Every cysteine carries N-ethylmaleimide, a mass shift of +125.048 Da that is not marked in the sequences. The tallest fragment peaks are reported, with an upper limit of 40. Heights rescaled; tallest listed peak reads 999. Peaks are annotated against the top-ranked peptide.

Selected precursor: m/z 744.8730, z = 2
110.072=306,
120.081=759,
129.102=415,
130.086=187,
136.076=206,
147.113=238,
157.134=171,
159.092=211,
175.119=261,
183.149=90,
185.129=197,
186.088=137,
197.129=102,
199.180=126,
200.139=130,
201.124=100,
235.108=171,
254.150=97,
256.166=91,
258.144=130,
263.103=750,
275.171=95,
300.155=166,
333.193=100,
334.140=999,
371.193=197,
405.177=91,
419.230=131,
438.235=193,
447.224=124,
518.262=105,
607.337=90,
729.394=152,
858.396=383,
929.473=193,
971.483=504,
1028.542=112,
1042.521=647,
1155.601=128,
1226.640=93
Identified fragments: 147.113 (y1+), 275.171 (y2+), 438.235 (y3+), 858.396 (y7+), 971.483 (y8+), 1042.521 (y9+), 1155.601 (y10+), 1226.640 (y11+), 263.103 (b2+), 334.140 (b3+), 447.224 (b4+), 518.262 (b5+), 129.102 (y1-H2O+), 130.086 (y1-NH3+), 258.144 (y2-NH3+), 235.108 (a2+), 419.230 (a4+), 157.134 (AL-CO internal), 185.129 (AL internal), 256.166 (ALA internal), 300.155 (DAL internal), 371.193 (DALA internal), 120.081 (immonium F), 136.076 (immonium Y)
Possible peptides:
1. FDALALDGTFYQK (prob. 0.99)
Formula: C70H101N15O21
Precursor mass error: +1.2 ppm
Explained intensity: 76%
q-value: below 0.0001
From protein: Structural maintenance of chromosomes protein (SMC1, Q9VCD8)
Protein positions: 662-674
Species: Drosophila melanogaster
Residues whose order the peaks leave open: F1-D2, D7-F10

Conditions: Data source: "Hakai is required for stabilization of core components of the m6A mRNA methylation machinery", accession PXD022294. The analysed material came from Drosophila melanogaster. Sample details: strain: S2R+; material: cells; genotype: control knockdown (lacZ dsRNA). Digestion of the proteins employed trypsin. Instrument: Q Exactive Plus, HCD.